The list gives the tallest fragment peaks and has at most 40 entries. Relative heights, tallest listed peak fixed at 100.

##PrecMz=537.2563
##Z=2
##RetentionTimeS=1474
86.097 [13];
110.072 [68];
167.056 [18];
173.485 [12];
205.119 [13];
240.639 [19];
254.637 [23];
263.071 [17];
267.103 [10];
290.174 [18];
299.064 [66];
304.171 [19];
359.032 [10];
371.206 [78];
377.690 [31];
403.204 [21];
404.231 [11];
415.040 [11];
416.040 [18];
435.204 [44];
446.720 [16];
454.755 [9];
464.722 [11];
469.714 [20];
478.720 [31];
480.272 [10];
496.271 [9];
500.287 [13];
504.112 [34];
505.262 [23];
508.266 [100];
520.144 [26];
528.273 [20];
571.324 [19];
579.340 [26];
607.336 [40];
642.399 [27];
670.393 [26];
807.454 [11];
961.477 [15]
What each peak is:
- imm. H, 110.072
- y2, 205.119
- b4++, 254.637
- internal M(ox)D, 263.071
- b5++, 304.171
- b3, 371.206
- b6++, 377.690
- b7++, 435.204
- b8-H2O++, 469.714
- b8++, 478.720
- a4, 480.272
- precursor-CH4SO++, 505.262
- b4, 508.266
- a5, 579.340
- b5, 607.336
Best candidate: RVDHVM(ox)DSV, near certain
Modifications: oxidation on M6 | Elemental formula: C43H72N14O16S | Calculated mass: 1072.4971 Da | Intensity explained: 54% | Bonds covered: 6 of 8 | From protein: Endonuclease 8-like 3 (NEIL3, Q8TAT5) | Organism: Homo sapiens | Measured neutral mass: 1072.498 Da | Order not fixed by the main ion series: R1-D3
Probably mixed in: RLTEAVHTM(ox)/2 at m/z 537.27, with y2 267.103, b4 500.287, b5 571.324, b6 670.393, b7 807.454

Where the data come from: Sample source (organism): Homo sapiens. Conditions of this sample: run type: fraction series; strain: SK-N-MC expressing HLA-A*02:01; material: cells; health: Ewing sarcoma; treatment: interferon gamma; dose: 100 IU/mL; time: 24 h; extract: HLA class I peptides (bb7.2 immunoprecipitation); fraction: 4. Prep note: protease digestion skipped. MS instrument: Orbitrap Fusion | fragmentation: HCD.